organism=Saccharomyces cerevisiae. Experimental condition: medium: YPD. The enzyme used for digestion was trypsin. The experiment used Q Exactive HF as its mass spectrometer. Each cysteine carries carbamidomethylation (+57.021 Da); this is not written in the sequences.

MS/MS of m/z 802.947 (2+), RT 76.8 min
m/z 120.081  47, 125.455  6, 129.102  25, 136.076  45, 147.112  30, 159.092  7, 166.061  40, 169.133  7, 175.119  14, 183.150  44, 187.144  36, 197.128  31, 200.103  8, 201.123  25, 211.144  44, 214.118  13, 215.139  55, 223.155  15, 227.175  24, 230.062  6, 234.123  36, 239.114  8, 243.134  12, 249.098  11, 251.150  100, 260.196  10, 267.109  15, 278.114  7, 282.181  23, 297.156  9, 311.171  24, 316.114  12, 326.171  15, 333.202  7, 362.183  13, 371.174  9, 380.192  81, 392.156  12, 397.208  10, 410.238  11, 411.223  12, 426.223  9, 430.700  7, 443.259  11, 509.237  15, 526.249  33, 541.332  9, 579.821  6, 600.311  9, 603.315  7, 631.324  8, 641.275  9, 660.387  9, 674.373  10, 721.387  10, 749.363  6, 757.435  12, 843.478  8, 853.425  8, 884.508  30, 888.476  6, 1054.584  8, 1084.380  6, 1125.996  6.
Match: IHELIDPIAEDVLK
ID confidence: 90%
Other contenders: none in contention
Mods: none | Elemental formula: C73H121N17O23 | Monoisotopic mass: 1603.8821 Da | Matched intensity: 36% | Taxon: Saccharomyces cerevisiae | Neutral mass: 1603.879 Da | Order taken from the database: I1-H2, L4-D6, P7-I8, A9-V12
Explained peaks:
| m/z | ion |
|---|---|
| 147.112 | y1 |
| 260.196 | y2 |
| 674.373 | y6 |
| 884.508 | y8 |
| 251.150 | b2 |
| 380.192 | b3 |
| 721.387 | b6 |
| 129.102 | y1-H2O |
| 362.183 | b3-H2O |
| 223.155 | a2 |
| 282.181 | int(PIA) |
| 316.114 | int(AED) |
| 326.171 | int(IDP) |
| 397.208 | int(DPIA) |
| 411.223 | int(PIAE) |
| 526.249 | int(PIAED) |